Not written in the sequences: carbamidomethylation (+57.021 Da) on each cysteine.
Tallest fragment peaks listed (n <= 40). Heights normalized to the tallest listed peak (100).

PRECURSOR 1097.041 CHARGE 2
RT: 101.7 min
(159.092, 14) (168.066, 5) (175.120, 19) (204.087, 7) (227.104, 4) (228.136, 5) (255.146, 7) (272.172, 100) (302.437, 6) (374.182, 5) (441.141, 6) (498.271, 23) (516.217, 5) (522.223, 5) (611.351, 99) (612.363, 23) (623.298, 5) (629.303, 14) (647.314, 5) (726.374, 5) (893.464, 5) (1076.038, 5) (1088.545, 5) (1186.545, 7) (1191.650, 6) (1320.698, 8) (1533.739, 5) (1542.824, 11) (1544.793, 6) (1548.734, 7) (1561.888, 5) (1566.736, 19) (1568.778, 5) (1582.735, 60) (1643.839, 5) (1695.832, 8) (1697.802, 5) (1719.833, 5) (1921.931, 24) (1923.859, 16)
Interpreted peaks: 175.12 is y1+ +R | 272.17 is y2+ +P | 498.27 is y4+ +PE | 611.35 is y5+ +L | 516.22 is b5+ | 629.30 is b6+ +I | 1582.74 is b14+ | 1695.83 is b15+ +L | 1921.93 is b17+ +PE | 255.15 is y2-NH3+ | 1088.55 is parent-NH3++ | 227.10 is internal-PE | 228.14 is internal-NI | 159.09 is imm(W)
Suggested sequence: SAGWNIPIGLLYCDLPEPR plus a sodium ion in place of a proton (+21.982 Da), site not determined - 0.40
Measured neutral mass: 2192.067 Da

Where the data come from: The sample was sourced from Homo sapiens. Experimental condition: material: wound fluid; clinical group: fingertip amputation wound; treatment: silicone finger cap. The enzyme used for digestion was trypsin. The peptides were measured on Q Exactive HF.